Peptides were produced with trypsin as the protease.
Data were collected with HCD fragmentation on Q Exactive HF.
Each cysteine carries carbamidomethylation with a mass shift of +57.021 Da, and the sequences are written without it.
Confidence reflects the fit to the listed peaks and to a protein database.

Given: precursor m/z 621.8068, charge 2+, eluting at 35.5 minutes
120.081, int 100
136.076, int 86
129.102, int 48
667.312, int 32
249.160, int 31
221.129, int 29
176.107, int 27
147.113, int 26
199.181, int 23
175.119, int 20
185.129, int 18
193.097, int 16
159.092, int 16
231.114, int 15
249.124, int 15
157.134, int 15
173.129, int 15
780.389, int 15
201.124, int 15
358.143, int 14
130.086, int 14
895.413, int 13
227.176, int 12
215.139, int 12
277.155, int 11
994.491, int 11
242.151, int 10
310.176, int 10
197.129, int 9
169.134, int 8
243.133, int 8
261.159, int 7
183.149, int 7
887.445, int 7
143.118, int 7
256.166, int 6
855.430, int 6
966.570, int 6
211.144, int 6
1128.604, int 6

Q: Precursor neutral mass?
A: 1241.599 Da. Working: subtract the proton mass 1.00728 from the m/z, then multiply by 2.

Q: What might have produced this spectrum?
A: FTVDLPMEYK (confidence 99%)

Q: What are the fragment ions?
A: 120.08 is immonium F | 129.10 is y1-H2O | 130.09 is y1-NH3 | 136.08 is immonium Y | 147.11 is y1 | 173.13 is int TV-CO | 183.15 is int LP-CO | 201.12 is int TV | 211.14 is int LP | 221.13 is a2 | 231.11 is b2-H2O | 249.12 is b2 | 310.18 is y2 | 358.14 is int PME | 667.31 is y5 | 780.39 is y6 | 994.49 is y8

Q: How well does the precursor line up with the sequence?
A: Calculated m/z 621.8074 implies an error of -0.9 ppm.

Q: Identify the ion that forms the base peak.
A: mz=120.081; ion=immonium F; description=the immonium ion of phenylalanine